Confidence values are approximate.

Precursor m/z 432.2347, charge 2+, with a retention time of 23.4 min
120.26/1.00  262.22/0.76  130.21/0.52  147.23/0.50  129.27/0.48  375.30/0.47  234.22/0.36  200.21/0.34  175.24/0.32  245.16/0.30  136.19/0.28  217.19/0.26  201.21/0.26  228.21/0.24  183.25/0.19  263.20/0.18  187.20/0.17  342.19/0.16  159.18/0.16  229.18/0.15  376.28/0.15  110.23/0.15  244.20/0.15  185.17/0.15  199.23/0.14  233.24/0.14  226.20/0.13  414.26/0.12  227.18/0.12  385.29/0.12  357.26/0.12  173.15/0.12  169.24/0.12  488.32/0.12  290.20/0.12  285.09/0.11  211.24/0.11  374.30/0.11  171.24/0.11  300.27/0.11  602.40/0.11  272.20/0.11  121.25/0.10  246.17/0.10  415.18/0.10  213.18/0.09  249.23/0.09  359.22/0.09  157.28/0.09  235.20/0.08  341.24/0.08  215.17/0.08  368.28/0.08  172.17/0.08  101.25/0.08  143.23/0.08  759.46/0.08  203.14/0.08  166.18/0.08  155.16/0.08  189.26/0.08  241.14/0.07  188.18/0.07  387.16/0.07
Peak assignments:
147.23 y1 +K
375.30 y3 +LD
488.32 y4 +I
376.28 b3 +NFN
129.27 y1-H2O
130.21 y1-NH3
357.26 y3-H2O
359.22 b3-NH3
234.22 a2
244.20 b2-H2O or y2-H2O
262.22 y2 or b2
602.40 y5 or b5
120.26 imm F
Candidate peptides:
- NFNILDK (prob. 98%)
Mass error: -0.0 ppm | Bond coverage: 3 of 6 | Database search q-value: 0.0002 | Order taken from the database: N1-N3, L5-D6

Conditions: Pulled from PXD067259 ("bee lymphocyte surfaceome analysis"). The analysed material came from Apis mellifera. Conditions of this sample: material: hemocytes; extract: cell-surface tryptic shaving peptides. The proteins underwent trypsin digestion. The instrument in this experiment was Orbitrap Exploris 240; ions were fragmented by HCD. Fragment tolerance: 0.5 m/z.